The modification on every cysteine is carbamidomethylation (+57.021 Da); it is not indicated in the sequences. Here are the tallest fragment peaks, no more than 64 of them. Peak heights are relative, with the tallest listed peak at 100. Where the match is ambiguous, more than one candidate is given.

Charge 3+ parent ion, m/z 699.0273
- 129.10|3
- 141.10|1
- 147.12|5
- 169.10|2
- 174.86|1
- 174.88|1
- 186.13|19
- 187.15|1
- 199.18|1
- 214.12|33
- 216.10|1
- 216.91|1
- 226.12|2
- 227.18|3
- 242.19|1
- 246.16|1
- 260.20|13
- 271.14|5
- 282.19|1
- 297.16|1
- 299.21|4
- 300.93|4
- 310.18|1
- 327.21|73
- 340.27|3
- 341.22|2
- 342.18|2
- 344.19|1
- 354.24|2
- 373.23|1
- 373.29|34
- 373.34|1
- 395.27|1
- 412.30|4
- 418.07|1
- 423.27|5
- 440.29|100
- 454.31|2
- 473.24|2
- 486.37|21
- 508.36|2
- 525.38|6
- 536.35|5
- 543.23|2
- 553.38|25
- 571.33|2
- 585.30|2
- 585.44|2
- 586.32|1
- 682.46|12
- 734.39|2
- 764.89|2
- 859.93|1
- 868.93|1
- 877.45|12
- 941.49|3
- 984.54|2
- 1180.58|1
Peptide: NVGAPQAMDQVHLYSTHVK - probable, 90%
PTMs: none
Formula: C91H143N27O28S
Mass error: +13.5 ppm
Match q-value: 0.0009
Source protein: 2-succinyl-5-enolpyruvyl-6-hydroxy-3-cyclohexene-1-carboxylate synthase (menD, A0A7Z8CZF7)
Neutral mass: 2094.060 Da
Residues whose order the peaks leave open: N1-V2, P5-Q6, A7-V11, H12-L13, S15-V18
Ions assigned: 147.12 is y1, 571.33 is y5, 734.39 is y6, 984.54 is y8, 764.89 is y13^2, 877.45 is y15^2, 941.49 is y17^2, 214.12 is b2, 271.14 is b3, 342.18 is b4, 129.10 is y1-H2O, 868.93 is y15-NH3^2, 186.13 is a2

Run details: Recorded for this sample: material: bacterial cells; medium: meat simulation medium; time: exponential growth phase. The proteins underwent trypsin digestion. The instrument in this experiment was Q Exactive HF-X; ions were fragmented by HCD.